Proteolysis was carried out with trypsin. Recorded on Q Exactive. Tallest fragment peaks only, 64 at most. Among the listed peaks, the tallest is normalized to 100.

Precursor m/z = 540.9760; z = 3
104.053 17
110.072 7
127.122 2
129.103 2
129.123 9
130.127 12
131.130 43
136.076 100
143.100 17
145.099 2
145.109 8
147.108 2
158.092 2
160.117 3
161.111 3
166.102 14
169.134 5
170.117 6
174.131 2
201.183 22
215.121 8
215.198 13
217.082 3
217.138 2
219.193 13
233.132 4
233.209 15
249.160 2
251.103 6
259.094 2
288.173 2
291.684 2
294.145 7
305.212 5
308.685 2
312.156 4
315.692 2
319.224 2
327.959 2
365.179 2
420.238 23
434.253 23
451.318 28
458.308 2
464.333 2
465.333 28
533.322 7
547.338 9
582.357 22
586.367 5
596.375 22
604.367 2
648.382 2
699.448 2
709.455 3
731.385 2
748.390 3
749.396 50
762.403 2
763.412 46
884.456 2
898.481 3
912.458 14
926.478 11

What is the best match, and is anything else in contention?
(itraq8)-ELTDYLMK(itraq8)
Reliability: high

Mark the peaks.
451.318 = y1 | 582.357 = y2 | 291.684 = y2^2+ | 434.253 = b1 | 547.338 = b2 | 648.382 = b3 | 763.412 = b4 | 926.478 = b5 | 898.481 = a5 | 104.053 = Imm-M | 136.076 = Imm-Y | 305.212 = tag ion

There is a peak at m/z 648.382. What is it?
The ion b3 accounts for m/z 648.382: the first 3 residues (ELT), charge 1+.